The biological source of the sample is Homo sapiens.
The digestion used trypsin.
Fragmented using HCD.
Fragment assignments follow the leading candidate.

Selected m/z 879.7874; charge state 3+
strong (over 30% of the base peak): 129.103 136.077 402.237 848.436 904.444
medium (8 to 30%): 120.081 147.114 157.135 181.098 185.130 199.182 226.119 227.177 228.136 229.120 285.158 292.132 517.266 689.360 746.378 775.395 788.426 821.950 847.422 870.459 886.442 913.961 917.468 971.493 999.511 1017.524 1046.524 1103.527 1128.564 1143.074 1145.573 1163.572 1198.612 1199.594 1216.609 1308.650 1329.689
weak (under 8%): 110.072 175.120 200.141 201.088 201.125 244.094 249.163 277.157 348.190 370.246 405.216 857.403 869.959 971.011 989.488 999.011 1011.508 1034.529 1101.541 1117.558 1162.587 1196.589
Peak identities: 147.114 (y1 +K), 402.237 (y4 +PGT), 517.266 (y5 +D), 746.378 (y7 +TQ), 847.422 (y8 +T), 904.444 (y9 +G), 1017.524 (y10 +L), 1145.573 (y11 +Q), 1308.650 (y12 +Y), 228.136 (b2 +LN), 285.158 (b3 +G), 1103.527 (b11), 1216.609 (b12 +I), 1329.689 (b13 +L), 129.103 (y1-H2O), 886.442 (y9-H2O), 999.511 (y10-H2O), 1128.564 (y11-NH3), 1196.589 (y23-H2O²⁺), 857.403 (b9-H2O), 1198.612 (b12-H2O), 1199.594 (b12-NH3), 200.141 (a2), 199.182 (int. IL-CO), 201.125 (int. LS), 227.177 (int. IL), 229.120 (int. ID), 244.094 (int. QD), 249.163 (int. LY-CO), 277.157 (int. LY), 292.132 (int. YQ), 405.216 (int. LYQ), 136.077 (imm Y)
Possible sequences: {"LNGLSSDSTIDILYQLGTTQDPGTK": 0.99}
Modified residues: none; Elemental formula: C113H185N29O43; Calculated monoisotopic mass: 2636.3181 Da; Error: +8.4 ppm; Protein match: Dual E2 ubiquitin-conjugating enzyme/E3 ubiquitin-protein ligase BIRC6 (BIRC6, Q9NR09); Protein positions: 3423-3447; Taxon: Homo sapiens; Observed mass: 2636.340 Da; Residues whose order the peaks leave open: L1-N2, L4-D11, T19-Q20, P22-T24